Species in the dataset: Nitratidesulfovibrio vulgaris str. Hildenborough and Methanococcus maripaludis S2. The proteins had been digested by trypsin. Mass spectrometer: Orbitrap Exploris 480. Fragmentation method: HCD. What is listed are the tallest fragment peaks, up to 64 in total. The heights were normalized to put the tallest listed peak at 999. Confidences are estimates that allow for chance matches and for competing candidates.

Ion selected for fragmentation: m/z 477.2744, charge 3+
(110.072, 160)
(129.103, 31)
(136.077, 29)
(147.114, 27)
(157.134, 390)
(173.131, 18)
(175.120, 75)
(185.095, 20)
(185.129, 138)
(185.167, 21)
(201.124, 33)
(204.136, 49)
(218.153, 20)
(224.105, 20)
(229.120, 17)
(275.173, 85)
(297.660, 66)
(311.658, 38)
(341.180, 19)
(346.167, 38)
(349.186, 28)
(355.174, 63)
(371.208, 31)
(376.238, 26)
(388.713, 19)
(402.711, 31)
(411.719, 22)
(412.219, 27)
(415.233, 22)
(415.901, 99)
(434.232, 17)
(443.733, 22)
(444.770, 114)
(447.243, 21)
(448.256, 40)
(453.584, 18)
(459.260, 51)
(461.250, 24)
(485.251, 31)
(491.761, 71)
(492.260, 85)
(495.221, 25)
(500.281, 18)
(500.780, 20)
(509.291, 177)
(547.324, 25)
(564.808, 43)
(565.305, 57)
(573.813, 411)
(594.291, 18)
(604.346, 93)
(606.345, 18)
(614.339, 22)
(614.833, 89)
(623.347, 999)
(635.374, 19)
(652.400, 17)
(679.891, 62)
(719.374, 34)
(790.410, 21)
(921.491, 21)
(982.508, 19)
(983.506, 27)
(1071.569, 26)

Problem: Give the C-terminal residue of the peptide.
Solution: The residue is arginine (R).

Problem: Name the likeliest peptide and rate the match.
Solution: AIVEEHVLHARR
P(correct): 99%

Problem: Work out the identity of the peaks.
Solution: Imm-H (110.072); a2 (157.134); y1 (175.120); b2 (185.129); int(VE-CO) (201.124); int(VE) (229.120); y6++ (376.238); y10+++ (415.901); y7++ (444.770); int(VEEH) (495.221); y8-H2O++ (500.281); y8-NH3++ (500.780); y8++ (509.291); y9-H2O++ (564.808); y9-NH3++ (565.305); y9++ (573.813); y10-H2O++ (614.339); y10-NH3++ (614.833); y10++ (623.347); y5-NH3 (635.374); y5 (652.400); y11++ (679.891)
Likely interfering peptide: ARQEHSLVPSGHGVVSSR, charge 4, m/z 476.51; its peaks: y3 (349.186); y4 (448.256); b4 (485.251); y5 (547.324); y6 (604.346); b8 (921.491); y10 (982.508)